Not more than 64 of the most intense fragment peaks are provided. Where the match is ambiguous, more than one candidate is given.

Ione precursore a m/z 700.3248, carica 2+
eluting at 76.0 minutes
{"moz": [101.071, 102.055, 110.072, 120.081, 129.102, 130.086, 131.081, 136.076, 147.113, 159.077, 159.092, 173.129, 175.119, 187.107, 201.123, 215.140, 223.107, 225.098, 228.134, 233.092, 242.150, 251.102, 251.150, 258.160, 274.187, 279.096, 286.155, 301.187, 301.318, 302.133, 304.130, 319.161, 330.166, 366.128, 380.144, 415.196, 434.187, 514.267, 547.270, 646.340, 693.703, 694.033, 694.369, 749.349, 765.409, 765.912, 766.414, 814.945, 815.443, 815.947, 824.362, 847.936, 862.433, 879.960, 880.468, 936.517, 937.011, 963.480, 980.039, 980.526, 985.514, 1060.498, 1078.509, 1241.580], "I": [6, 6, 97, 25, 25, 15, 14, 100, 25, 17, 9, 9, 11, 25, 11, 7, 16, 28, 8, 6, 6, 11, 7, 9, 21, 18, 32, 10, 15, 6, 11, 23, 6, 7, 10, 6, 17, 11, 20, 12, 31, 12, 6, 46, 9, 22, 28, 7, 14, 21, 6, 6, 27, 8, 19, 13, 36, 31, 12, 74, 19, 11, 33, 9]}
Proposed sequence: ASYDTLCVLDGDK, secure, 99%
Modifications: none; Chemical formula: C59H94N14O23S; Bonds covered: 10 of 12; Protein match: Ubiquitin carboxyl-terminal hydrolase 9X (Usp9x, P70398); Residues: 825-837; Protein's organism: Mus musculus; Observed mass: 1398.635 Da
Annotated peaks:
y1-18	129.10
y1-17	130.09
a2	131.08
imm Y	136.08
y1	147.11
b2	159.08
y3-17	302.13
b3-18	304.13
y3	319.16
int DTL	330.17
int SYD	366.13
int YDT	380.14
y4	434.19
y5	547.27
y6	646.34
y7	749.35
y8	862.43
y9	963.48
y10-18	1060.50
y10	1078.51
y11	1241.58

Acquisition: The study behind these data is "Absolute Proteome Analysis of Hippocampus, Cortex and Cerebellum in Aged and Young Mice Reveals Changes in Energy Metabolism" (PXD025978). Origin (species): Mus musculus. Sample details: strain: C57BL/10J; extract: SDS lysate, MED FASP LysC and trypsin digest. Proteins were subjected to digestion with trypsin. Fragmentation by HCD; spectra measured on Q Exactive HF.